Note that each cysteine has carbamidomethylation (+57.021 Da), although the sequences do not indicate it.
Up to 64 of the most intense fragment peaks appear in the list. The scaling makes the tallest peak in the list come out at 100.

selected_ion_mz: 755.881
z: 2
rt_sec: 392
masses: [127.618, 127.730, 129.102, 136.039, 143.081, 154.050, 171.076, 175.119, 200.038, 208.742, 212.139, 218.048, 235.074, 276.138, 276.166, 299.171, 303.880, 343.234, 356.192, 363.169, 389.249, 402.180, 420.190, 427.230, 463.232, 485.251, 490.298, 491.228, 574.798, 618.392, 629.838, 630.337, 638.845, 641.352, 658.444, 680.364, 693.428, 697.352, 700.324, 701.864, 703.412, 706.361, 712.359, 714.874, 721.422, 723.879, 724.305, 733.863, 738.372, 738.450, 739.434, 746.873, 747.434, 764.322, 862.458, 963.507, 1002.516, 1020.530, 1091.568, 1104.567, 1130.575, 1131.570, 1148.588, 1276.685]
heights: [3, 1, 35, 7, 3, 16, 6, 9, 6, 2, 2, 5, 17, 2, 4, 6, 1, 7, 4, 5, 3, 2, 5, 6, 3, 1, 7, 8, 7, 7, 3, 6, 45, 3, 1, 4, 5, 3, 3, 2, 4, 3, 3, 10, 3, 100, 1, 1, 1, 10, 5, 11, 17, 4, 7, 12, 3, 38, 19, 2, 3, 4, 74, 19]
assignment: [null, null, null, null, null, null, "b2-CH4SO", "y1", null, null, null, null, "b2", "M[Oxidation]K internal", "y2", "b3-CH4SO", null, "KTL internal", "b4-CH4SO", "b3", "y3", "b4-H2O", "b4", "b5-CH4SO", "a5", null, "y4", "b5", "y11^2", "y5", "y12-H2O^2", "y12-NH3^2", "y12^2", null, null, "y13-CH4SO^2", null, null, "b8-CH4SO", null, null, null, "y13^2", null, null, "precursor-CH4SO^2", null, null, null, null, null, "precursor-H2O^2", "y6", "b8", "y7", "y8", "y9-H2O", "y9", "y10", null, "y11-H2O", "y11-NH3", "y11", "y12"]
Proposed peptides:
- SM[Oxidation]KGAGTDEKTLTR	99%
Mods: oxidation on M2
Elemental formula: C60H107N19O24S
Theoretical neutral mass: 1509.7457 Da
Cleavages seen: 13 of 13
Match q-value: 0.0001
Protein match: Annexin A6 (ANXA6, P08133)
Protein positions: 611-624
Neutral mass: 1509.747 Da
Stretches of unproven order: none

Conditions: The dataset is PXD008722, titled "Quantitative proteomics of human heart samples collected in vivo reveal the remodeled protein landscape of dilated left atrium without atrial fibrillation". Taxonomy: Homo sapiens. The sample: material: right atrium biopsy; clinical group: mitral valve regurgitation; fraction: 8. Digestion protease: trypsin. Instrument: Q Exactive (fragmentation by HCD).